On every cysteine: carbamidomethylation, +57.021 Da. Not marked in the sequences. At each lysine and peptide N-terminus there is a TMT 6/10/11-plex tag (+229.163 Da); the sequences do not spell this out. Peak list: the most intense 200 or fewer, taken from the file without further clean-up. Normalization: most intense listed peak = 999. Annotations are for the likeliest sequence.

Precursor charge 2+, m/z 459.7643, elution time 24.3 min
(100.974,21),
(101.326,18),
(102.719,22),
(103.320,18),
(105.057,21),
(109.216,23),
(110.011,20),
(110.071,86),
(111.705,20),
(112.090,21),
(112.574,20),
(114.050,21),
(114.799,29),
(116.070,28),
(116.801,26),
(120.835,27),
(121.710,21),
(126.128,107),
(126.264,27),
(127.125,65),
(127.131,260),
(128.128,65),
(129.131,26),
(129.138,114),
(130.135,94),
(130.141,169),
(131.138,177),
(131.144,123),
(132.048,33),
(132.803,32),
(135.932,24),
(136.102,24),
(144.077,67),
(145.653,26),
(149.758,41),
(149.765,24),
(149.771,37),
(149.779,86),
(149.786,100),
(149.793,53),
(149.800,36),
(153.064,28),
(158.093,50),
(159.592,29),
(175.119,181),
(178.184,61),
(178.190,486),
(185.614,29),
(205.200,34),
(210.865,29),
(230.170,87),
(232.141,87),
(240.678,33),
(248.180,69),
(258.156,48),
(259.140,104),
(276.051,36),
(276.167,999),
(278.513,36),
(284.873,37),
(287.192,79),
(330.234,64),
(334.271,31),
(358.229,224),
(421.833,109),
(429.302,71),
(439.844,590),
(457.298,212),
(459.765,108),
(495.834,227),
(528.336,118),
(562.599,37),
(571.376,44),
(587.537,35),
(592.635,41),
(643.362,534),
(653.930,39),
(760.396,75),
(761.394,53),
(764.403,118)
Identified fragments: [(126.128, "tag reporter"), (127.125, "tag reporter"), (127.131, "tag reporter"), (128.128, "tag reporter"), (129.131, "tag reporter"), (129.138, "tag reporter"), (130.135, "tag reporter"), (130.141, "tag reporter"), (131.138, "tag reporter"), (131.144, "tag reporter"), (158.093, "y1-NH3+"), (175.119, "y1+"), (230.170, "cleaved tag"), (258.156, "y2-H2O+"), (259.140, "y2-NH3+"), (276.167, "y2+"), (287.192, "b1+"), (330.234, "a2+"), (358.229, "b2+"), (429.302, "a3+"), (457.298, "b3+"), (459.765, "prec++"), (528.336, "b4+"), (643.362, "b5+")]
Candidates, best first:
1. GAVADTR [95%]
Modifications: only the fixed ones
Formula: C35[13C]4H68N11[15N]O13
Theoretical neutral mass: 917.5133 Da
Matched intensity: 54%
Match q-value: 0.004
Precursor neutral mass: 917.514 Da

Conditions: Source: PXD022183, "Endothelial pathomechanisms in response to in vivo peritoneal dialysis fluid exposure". Taxonomy: Homo sapiens. The study examines how exposure to conventional glucose-based peritoneal dialysis fluid changes the proteome of peritoneal vascular endothelium. Omental arterioles were micro-dissected from biopsies of children on peritoneal dialysis and of age-matched controls with normal renal function, then compared by TMT multiplexed proteomics; a parallel in vitro endothelial cell model tested dialysis fluid with and without alanyl-glutamine. Proteins were digested with trypsin. Setup: Q Exactive, HCD.